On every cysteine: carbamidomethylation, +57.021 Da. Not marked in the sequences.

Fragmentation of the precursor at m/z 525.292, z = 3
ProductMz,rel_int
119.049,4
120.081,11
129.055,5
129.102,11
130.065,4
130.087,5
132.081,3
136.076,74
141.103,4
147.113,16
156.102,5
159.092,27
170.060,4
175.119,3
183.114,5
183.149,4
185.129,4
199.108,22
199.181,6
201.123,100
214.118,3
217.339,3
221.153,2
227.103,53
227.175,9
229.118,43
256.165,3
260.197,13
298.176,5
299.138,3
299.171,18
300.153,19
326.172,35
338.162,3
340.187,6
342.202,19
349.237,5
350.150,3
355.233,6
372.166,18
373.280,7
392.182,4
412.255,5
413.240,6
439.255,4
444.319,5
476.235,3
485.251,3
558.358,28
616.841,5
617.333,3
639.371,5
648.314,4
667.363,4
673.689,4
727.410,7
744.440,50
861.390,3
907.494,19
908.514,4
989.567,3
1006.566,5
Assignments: y1 +K 147.113, y2 +I 260.197, y3 +L 373.280, y4 +A 444.319, y5 +N 558.358, y6 +W 744.440, y7 +Y 907.494, y8 +V 1006.566, y10 2+ +PE 616.841, b2 +DI 229.118, b3 +L 342.202, b4 +P 439.255, b6 +EV 667.363, y1-H2O 129.102, y1-NH3 130.087, y6-NH3 727.410, a2 201.123, a6 639.371, internal-AL 185.129, internal-PE-CO 199.108, internal-IL-CO 199.181, internal-PE 227.103, internal-IL 227.175, internal-NAL 299.171, internal-PEV 326.172, internal-LPE 340.187, internal-YW 350.150, internal-WNA 372.166, internal-EVY 392.182, internal-NALI 412.255, internal-WNAL 485.251, immonium Y 136.076, immonium W 159.092
Sequences that fit:
1) DILPEVYWNALIK: secure
Mods: none
Chemical formula: C76H116N16O20
Calculated monoisotopic mass: 1572.8552 Da
Explained intensity: 83%
Bond coverage: 11 of 12
From protein: Sulfide:quinone oxidoreductase, mitochondrial (NEMVEDRAFT_v1g157740, A7REX4)
Protein positions: 412-424
Taxon: Nematostella vectensis
Measured neutral mass: 1572.854 Da
Residues the ladder does not order: D1-I2

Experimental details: The sample comes from Nematostella vectensis. enzyme=trypsin. Spectra from Q Exactive. Multiply charged fragments may be listed at their singly charged m/z, since the data were charge-deconvoluted.